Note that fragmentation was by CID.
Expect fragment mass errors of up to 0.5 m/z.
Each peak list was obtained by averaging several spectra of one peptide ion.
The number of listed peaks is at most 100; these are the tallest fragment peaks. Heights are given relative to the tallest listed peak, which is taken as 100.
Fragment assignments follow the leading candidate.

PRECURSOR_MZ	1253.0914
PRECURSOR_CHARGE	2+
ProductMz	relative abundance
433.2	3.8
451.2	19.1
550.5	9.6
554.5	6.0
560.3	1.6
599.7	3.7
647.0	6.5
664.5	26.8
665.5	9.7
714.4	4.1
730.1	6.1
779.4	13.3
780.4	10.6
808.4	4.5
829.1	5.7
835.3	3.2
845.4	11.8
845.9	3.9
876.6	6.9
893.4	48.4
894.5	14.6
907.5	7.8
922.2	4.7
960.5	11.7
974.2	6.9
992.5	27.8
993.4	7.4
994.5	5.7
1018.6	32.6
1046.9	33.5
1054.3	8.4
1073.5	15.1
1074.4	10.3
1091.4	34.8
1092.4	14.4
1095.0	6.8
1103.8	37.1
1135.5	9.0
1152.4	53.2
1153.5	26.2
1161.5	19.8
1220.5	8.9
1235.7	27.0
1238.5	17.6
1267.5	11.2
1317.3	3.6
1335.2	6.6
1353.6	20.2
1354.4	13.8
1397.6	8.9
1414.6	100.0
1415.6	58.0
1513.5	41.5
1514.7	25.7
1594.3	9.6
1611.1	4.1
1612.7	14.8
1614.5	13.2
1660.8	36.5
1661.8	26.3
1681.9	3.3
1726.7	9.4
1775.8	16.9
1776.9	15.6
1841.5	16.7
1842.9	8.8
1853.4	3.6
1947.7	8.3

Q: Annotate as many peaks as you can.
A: 451.2: y3, 550.5: y4, 664.5: y5, 779.4: y6, 893.4: y7, 1152.4: y9, 1267.5: y10, 1414.6: y11, 1660.8: y13, 1775.8: y14, 1018.6: y16 2+, 1046.9: y17 2+, 1103.8: y18 2+, 1161.5: y19 2+, 730.1: b7, 845.4: b8, 1091.4: b10, 1238.5: b11, 1353.6: b12, 1612.7: b14, 1726.7: b15, 433.2: y3-H2O, 1135.5: y9-NH3, 1397.6: y11-NH3, 1073.5: b10-H2O, 1220.5: b11-H2O, 992.5: y8 or b9, 1513.5: y12 or b13, 665.5: y5 M+1, 894.5: y7 M+1, 1074.4: b10-H2O M+1, 1092.4: b10 M+1, 1153.5: y9 M+1, 1354.4: b12 M+1, 1415.6: y11 M+1, 1661.8: y13 M+1, 1776.9: y14 M+1

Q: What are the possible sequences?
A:
- LADLGPYDFVFDC(+57.02)VNDNVLYR: high

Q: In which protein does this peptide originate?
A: Zinc-type alcohol dehydrogenase-like protein C16A3.02c (SPBC16A3.02c, O42909), residues 225 to 245.

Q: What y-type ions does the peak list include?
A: y3, y4, y5, y6, y7, y9, y10, y11, y13, y14, y16, y17, y18 and y19.

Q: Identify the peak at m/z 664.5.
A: Peak m/z 664.5 -> y5: the last 5 residues (NVLYR), charge 1+.